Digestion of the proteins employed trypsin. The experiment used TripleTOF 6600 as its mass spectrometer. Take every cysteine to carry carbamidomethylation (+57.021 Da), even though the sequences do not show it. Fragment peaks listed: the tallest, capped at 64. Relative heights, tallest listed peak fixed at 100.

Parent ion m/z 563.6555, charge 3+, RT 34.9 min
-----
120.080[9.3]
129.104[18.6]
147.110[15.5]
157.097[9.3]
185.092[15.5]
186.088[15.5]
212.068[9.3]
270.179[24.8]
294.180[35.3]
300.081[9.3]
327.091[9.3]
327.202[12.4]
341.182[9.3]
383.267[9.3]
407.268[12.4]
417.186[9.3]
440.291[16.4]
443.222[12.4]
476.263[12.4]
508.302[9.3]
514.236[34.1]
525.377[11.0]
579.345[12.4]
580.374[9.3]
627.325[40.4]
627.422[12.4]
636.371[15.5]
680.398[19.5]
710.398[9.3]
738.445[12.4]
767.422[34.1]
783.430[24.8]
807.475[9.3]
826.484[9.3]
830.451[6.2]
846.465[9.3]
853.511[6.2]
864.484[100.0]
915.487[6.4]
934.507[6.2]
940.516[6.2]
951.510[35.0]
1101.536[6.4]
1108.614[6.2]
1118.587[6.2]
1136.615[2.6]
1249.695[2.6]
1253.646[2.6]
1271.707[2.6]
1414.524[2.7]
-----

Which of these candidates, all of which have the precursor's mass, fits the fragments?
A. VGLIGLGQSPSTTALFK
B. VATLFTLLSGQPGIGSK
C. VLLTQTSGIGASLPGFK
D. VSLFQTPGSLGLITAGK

Answer: A

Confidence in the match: 99%
Ions assigned: immonium F (120.080) | a2 (129.104) | y1 (147.110) | b2 (157.097) | int(SP) (185.092) | int(GQ) (186.088) | b3 (270.179) | y2 (294.180) | b4 (383.267) | y3 (407.268) | b5 (440.291) | y9++ (476.263) | y5 (579.345) | y6 (680.398) | y14++ (710.398) | b8 (738.445) | y7 (767.422) | b9-H2O (807.475) | y8-H2O (846.465) | y8 (864.484) | y9-NH3 (934.507) | y9 (951.510) | y11-H2O (1118.587) | y11 (1136.615) | y12 (1249.695)